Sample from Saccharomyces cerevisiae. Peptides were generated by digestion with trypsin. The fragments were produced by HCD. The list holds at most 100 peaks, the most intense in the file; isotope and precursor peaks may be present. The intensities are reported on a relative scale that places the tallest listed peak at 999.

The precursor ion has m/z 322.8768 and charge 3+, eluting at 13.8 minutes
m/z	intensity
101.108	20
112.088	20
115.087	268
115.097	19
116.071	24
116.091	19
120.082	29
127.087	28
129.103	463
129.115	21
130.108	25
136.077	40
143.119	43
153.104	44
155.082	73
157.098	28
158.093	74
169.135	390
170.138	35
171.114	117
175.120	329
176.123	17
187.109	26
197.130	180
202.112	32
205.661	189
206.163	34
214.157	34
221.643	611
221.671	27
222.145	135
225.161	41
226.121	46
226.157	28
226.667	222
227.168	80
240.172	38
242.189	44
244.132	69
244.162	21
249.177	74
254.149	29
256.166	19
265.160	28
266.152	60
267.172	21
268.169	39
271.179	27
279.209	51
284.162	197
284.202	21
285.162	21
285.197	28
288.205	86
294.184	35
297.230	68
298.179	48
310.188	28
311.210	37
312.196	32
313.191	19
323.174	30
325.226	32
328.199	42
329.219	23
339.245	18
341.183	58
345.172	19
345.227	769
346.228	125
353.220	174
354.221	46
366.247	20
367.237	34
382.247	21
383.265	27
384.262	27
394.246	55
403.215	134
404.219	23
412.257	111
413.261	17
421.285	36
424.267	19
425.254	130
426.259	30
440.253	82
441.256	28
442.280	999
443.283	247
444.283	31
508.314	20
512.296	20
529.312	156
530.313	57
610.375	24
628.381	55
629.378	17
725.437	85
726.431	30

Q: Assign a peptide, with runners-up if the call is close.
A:
1. LKPVSPGLR | 0.98

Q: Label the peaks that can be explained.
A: immonium K = 101.108 | immonium R-17 = 112.088 | internal-PG-28 = 127.087 | immonium R = 129.115 | internal-GL-28 = 143.119 | internal-PG = 155.082 | y1-17 = 158.093 | internal-PV-28 = 169.135 | internal-PV-28+i = 170.138 | internal-GL = 171.114 | y1 = 175.120 | y1+i = 176.123 | internal-VS = 187.109 | internal-PV = 197.130 | y4(2+) = 221.643 | y4(2+)+i = 222.145 | b2-17 = 225.161 | internal-KP = 226.157 | b2 = 242.189 | y5(2+) = 265.160 | internal-PVS-18 = 266.152 | internal-PGL = 268.169 | y2-17 = 271.179 | internal-PVS = 284.162 | y2 = 288.205 | internal-KPV = 325.226 | y3-17 = 328.199 | b3 = 339.245 | internal-VSPG = 341.183 | y3 = 345.227 | y3+i = 346.228 | internal-KPVS = 412.257 | internal-KPVS+i = 413.261 | b4-17 = 421.285 | y4-18 = 424.267 | y4-17 = 425.254 | y4-17+i = 426.259 | y4 = 442.280 | y4+i = 443.283 | y4+2i = 444.283 | b5-17 = 508.314 | y5 = 529.312 | y5+i = 530.313 | y6-18 = 610.375 | y6 = 628.381 | y7 = 725.437

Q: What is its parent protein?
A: Large ribosomal subunit protein uL2m (RML2, P32611), residues 96 to 104.

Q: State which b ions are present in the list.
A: b2 and b3.

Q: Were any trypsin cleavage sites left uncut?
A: Zero missed sites.

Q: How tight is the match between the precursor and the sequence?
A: m/z (calc) = 322.8747; error = +6.6 ppm.